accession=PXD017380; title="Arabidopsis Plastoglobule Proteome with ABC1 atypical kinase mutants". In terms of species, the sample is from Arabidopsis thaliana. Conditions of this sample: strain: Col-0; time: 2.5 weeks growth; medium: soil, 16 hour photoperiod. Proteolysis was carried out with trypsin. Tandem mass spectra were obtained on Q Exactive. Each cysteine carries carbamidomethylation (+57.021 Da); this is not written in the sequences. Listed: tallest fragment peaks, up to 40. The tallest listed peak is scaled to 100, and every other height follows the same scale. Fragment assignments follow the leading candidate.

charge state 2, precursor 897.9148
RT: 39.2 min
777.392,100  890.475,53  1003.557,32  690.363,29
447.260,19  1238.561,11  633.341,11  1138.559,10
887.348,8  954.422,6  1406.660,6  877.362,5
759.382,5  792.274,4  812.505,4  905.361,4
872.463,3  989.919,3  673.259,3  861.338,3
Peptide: unassigned
Precursor neutral mass: 1793.815 Da